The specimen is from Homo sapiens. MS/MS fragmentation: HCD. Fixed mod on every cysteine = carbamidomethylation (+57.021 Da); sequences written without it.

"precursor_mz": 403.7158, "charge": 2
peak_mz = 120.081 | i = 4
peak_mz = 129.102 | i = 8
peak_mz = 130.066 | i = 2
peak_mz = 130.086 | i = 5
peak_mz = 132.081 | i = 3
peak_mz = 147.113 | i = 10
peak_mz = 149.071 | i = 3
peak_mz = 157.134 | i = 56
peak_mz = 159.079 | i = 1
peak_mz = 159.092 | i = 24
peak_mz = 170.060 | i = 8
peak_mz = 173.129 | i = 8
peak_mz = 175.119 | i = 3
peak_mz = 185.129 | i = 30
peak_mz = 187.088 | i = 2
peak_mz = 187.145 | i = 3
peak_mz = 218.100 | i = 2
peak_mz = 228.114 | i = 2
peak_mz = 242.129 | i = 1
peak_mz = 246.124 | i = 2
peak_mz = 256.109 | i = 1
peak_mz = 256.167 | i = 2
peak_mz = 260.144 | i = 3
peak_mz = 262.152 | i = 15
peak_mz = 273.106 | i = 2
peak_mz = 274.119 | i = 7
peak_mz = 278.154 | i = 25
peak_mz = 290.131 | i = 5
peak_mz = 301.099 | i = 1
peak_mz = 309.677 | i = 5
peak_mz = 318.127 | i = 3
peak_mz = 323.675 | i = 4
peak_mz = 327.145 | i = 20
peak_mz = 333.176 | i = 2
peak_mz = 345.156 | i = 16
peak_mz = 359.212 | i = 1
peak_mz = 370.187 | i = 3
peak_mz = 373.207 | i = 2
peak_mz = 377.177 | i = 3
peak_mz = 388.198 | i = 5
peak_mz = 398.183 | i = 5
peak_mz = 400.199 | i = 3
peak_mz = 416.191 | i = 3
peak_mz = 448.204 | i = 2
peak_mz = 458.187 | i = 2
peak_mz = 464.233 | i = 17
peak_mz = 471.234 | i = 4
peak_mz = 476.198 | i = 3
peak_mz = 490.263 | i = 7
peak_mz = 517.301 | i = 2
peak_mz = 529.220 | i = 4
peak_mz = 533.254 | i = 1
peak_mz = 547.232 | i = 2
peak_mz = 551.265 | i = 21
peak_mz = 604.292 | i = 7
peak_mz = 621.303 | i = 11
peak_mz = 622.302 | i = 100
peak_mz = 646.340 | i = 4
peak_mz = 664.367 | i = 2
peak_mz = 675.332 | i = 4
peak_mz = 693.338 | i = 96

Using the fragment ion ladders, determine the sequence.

With a charge of 2+, the precursor at m/z 403.7158 amounts to 805.417 Da as a neutral molecule.

y-ion series, C-terminus onward, starting at 19.018 (water plus a proton):
y1 147.113: +128.095 = K
y2 278.154: +131.041 = M
y3 464.233: +186.079 = W
y4 551.265: +87.032 = S
y5 622.302: +71.037 = A
y6 693.338: +71.036 = A
How far from the last y ion to MH+? 113.09 = L/I

Starting from a proton (1.007), the b series reads from the N-terminus:
b2 185.129: +184.122 = a mass that would fit A + L/I
b3 256.167: +71.038 = A

The peptide in the match is LAASWMK, at 805.416 Da by calculation. The masses do not tell L from I, so that choice is not read from the ladders.

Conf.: confident, 99%
Explained peaks: 147.113 -> y1 | 278.154 -> y2 | 464.233 -> y3 | 551.265 -> y4 | 622.302 -> y5 | 693.338 -> y6 | 185.129 -> b2 | 256.167 -> b3 | 129.102 -> y1-18 | 130.086 -> y1-17 | 260.144 -> y2-18 | 533.254 -> y4-18 | 604.292 -> y5-18 | 675.332 -> y6-18 | 157.134 -> a2 | 246.124 -> internal SW-28 | 256.109 -> internal SW-18 | 274.119 -> internal SW | 290.131 -> internal WM-28 | 318.127 -> internal WM | 327.145 -> internal ASW-18 | 345.156 -> internal ASW | 416.191 -> internal AASW | 476.198 -> internal ASWM | 159.092 -> Imm-W